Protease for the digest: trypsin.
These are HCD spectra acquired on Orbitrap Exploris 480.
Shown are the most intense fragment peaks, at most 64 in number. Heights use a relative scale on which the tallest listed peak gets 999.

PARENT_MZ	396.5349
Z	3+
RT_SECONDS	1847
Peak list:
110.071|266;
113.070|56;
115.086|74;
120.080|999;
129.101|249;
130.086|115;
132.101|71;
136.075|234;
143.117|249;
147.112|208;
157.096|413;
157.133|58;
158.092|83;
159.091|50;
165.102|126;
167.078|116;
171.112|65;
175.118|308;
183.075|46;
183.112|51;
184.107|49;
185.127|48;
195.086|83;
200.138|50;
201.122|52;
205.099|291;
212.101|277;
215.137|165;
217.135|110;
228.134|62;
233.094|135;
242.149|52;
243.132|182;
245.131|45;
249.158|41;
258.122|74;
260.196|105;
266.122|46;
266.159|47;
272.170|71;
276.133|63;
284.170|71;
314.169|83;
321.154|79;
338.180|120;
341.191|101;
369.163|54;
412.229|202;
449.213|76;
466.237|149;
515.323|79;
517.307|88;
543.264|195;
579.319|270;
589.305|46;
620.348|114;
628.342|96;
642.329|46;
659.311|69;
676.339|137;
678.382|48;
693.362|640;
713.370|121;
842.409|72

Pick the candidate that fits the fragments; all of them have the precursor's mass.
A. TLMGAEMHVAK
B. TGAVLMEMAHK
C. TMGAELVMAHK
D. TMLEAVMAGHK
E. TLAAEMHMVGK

D, which is TMLEAVMAGHK. How many b and y ions does each candidate match? 3 for A, 2 for B, 3 for C, 9 for D and 2 for E.

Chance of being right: 99%
Identified fragments: imm H (110.07), y1-H2O+ (129.10), y1-NH3+ (130.09), y1+ (147.11), a2+ (205.10), b2+ (233.09), internal AGH (266.12), y2-H2O+ (266.16), y2+ (284.17), internal LEA (314.17), y3+ (341.19), y4+ (412.23), y5+ (543.26), y6+ (642.33), y7+ (713.37), y8+ (842.41)